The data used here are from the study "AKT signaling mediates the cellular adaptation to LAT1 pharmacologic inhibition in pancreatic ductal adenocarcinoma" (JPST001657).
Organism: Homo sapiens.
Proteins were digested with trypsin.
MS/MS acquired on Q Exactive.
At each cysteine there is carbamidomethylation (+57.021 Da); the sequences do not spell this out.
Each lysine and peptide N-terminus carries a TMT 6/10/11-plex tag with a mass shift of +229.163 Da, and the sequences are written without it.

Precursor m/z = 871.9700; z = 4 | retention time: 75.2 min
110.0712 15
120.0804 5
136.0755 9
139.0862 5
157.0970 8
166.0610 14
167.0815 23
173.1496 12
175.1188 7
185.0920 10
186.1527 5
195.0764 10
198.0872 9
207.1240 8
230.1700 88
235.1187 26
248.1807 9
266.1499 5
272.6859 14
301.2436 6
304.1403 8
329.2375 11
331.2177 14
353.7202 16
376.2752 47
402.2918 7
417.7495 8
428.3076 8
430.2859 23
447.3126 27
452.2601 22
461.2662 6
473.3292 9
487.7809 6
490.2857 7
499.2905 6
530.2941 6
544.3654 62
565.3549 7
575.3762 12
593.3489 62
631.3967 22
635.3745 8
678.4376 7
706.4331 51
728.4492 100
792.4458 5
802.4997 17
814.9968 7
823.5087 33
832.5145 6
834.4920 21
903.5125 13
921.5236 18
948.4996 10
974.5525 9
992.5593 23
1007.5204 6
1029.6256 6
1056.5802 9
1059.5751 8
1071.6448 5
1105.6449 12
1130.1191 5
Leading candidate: TVYLQSALSSSTSAEKFPS[Phospho]PHPSPAK (likely)
Identified fragments: {"110.0712": "imm(H)", "120.0804": "imm(F)", "136.0755": "imm(Y)", "157.0970": "PS-CO internal", "167.0815": "PS-H2O internal", "185.0920": "PS internal", "207.1240": "PH-CO internal", "230.1700": "tag ion", "235.1187": "PH internal", "272.6859": "y3++", "331.2177": "b1+", "376.2752": "y1+", "402.2918": "a2+", "430.2859": "b2+", "447.3126": "y2+", "544.3654": "y3+", "565.3549": "a3+", "593.3489": "b3+", "631.3967": "y4+", "678.4376": "a4+", "706.4331": "b4+", "728.4492": "y5+", "834.4920": "b5+", "903.5125": "b6-H2O+", "921.5236": "b6+", "974.5525": "b7-H2O+", "992.5593": "b7+", "1056.5802": "b16++", "1105.6449": "b8+", "1130.1191": "b17++"}